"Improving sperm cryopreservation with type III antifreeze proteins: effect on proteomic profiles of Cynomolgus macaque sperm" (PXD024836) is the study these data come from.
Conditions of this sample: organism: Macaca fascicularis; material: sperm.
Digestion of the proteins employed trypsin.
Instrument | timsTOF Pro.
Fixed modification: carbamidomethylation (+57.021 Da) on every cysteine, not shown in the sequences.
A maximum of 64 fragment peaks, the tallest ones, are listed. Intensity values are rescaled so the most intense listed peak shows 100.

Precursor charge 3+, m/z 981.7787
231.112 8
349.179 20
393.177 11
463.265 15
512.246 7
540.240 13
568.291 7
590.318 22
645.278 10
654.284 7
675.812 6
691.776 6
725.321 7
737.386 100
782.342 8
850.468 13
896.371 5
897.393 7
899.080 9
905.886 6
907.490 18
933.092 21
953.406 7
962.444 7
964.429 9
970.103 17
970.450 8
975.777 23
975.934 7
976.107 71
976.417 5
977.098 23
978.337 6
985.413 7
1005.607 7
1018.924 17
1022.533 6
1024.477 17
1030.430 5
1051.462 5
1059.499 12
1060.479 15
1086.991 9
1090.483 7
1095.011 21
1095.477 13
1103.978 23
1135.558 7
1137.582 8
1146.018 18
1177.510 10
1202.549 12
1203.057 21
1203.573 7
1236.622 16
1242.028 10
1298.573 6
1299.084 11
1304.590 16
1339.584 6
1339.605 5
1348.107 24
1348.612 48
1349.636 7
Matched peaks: 349.18: y3 +SSR, 590.32: y5 +QI, 737.39: y6 +F, 850.47: y7 +I, 907.49: y8 +G, 568.29: y10²⁺ +NN, 1236.62: y11 +T, 1059.50: y20²⁺, 1095.01: y21²⁺ +A, 1202.55: y23²⁺ +NT, 1304.59: y25²⁺ +GF, 1348.11: y26²⁺ +S, 899.08: y26³⁺, 393.18: b4, 540.24: b5 +F, 654.28: b6 +N, 897.39: b9 +TAA, 782.34: b15²⁺, 1018.92: b20²⁺, 1103.98: b22²⁺ +GI, 1177.51: b23²⁺ +F, 1339.61: y26-NH3²⁺, 231.11: b2-H2O, 896.37: b18-NH3²⁺, 512.25: a5, 975.78: prec-H2O³⁺, 976.11: prec-NH3³⁺, 1203.06: y23²⁺+i, 1348.61: y26²⁺+i
Sequences that fit:
- FTSGFNTAAVDHEADGSTNNGIFQISSR (almost certain, 99%)
Intensity explained: 64% | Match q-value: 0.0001 | Neutral mass: 2942.314 Da